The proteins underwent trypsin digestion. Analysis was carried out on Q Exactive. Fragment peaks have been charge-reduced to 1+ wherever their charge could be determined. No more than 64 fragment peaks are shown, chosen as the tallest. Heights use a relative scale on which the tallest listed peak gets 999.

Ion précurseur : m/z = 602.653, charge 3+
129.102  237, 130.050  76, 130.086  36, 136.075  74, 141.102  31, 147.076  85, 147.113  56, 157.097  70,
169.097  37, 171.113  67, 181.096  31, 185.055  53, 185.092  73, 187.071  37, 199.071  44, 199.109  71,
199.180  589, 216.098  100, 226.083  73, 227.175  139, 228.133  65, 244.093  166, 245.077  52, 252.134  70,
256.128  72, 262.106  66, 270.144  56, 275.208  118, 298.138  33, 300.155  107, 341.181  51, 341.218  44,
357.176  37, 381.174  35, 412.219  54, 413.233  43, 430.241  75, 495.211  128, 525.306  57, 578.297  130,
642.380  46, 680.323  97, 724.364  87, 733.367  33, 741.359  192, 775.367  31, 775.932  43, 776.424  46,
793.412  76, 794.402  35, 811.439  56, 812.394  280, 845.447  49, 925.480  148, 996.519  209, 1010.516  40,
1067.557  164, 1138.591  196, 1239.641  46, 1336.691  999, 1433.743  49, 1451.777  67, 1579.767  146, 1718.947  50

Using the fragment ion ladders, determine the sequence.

Precursor neutral mass is 1804.937 Da (m/z 602.653, charge state 3+).

The y ions, taken from the C-terminus, build up from water plus a proton (19.018):
y1 147.113: +128.095 = K
y2 275.208: +128.095 = K
y(n) 578.297: +303.089 = a gap (residues unknown)
y(n) 741.359: +163.062 = Y
y(n) 812.394: +71.035 = A
y(n) 925.480: +113.086 = L/I
y(n) 996.519: +71.039 = A
y(n) 1067.557: +71.038 = A
y(n) 1138.591: +71.034 = A
y(n) 1239.641: +101.050 = T
y(n) 1336.691: +97.050 = P
y(n) 1579.767: +243.076 = a gap that could be D + Q, or E + N
Subtracting the last y ion from MH+: 226.18 = maybe L/I + L/I

b ions, from the N-terminus, starting at a proton (1.007):
b2 227.175: +226.168 = maybe L/I + L/I
b3 341.218: +114.043 = N

The complement of y 1336.691 lies 129.04 from b 341.218: E

Reading, N- to C-terminus: (226.168 Da)NEPTAAALAY(303.089 Da)KK (unresolved stretches are given as masses). L is written for L/I.

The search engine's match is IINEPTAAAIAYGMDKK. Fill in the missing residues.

II accounts for the 226.168 gap (calc. 226.168).
GMD accounts for the 303.089 gap (calc. 303.089).
The peptide's calculated mass is 1804.939 Da.

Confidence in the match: 99%
Peak labels: y1 at 147.113, y2 at 275.208, y5 at 578.297, y6 at 741.359, y7 at 812.394, y8 at 925.480, y9 at 996.519, y10 at 1067.557, y11 at 1138.591, y12 at 1239.641, y13 at 1336.691, y14^2 at 733.367, y15 at 1579.767, b2 at 227.175, b3 at 341.218, y1-18 at 129.102, y1-17 at 130.086, y4-18^2 at 252.134, y14-18^2 at 724.364, b8-17 at 793.412, a2 at 199.180, int(PT-28) at 171.113, int(PT-18) at 181.096, int(PT) at 199.109, int(NE-28) at 216.098, int(NE-18) at 226.083, int(IN) at 228.133, int(NE) at 244.093, int(PTA) at 270.144, int(PTAA) at 341.181, int(INE) at 357.176, int(PTAAA) at 412.219, int(PTAAAI) at 525.306, immonium Y at 136.075